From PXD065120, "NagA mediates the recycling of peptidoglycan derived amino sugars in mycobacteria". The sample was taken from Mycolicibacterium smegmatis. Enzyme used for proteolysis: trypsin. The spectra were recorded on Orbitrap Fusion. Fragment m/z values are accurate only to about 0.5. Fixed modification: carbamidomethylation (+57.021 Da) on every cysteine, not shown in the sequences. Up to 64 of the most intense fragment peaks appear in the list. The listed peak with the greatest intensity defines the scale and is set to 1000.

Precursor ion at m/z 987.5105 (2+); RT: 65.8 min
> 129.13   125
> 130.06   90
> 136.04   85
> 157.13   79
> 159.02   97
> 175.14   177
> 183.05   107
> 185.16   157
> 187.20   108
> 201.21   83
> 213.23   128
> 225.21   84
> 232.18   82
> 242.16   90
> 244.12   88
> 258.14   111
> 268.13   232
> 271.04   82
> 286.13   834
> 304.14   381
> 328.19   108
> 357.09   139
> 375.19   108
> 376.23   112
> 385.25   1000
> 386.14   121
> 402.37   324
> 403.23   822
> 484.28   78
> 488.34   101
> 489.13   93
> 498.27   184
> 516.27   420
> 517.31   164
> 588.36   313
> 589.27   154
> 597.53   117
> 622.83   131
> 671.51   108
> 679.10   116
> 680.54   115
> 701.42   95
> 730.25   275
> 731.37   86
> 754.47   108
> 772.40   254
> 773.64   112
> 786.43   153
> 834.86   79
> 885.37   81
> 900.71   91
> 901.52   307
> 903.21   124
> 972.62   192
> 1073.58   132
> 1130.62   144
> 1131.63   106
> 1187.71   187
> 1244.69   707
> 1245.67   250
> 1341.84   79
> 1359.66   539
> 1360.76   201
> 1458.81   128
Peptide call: DSTVIVDGGGTAEAIADRVK
Conf.: 0.99
Mods: none
Monoisotopic mass: 1973.0065 Da
Mass error: -0.1 ppm
Explained intensity: 76%
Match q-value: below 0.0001
Protein: Chaperonin GroEL 1 (groEL1, A0QSS4)
Location: 326-345
Species: Mycolicibacterium smegmatis
Order not shown by the fragments: D1-T3, G10-T11, R18-K20
Annotation: 402.37 -> y3+; 517.31 -> y4+; 588.36 -> y5+; 701.42 -> y6+; 772.40 -> y7+; 901.52 -> y8+; 972.62 -> y9+; 1130.62 -> y11+; 1187.71 -> y12+; 1244.69 -> y13+; 622.83 -> y13++; 1359.66 -> y14+; 680.54 -> y14++; 1458.81 -> y15+; 786.43 -> y16++; 304.14 -> b3+; 403.23 -> b4+; 516.27 -> b5+; 129.13 -> y1-H2O+; 754.47 -> y7-H2O+; 1341.84 -> y14-H2O+; 671.51 -> y14-H2O++; 185.16 -> b2-H2O+; 286.13 -> b3-H2O+; 498.27 -> b5-H2O+; 175.14 -> a2+; 375.19 -> a4+; 488.34 -> a5+; 385.25 -> b4-H2O+ or y3-NH3+; 730.25 -> b7+ or y15++; 1073.58 -> y10+ or b12+; 589.27 -> y5+ M+1; 1131.63 -> y11+ M+1; 1245.67 -> y13+ M+1; 1360.76 -> y14+ M+1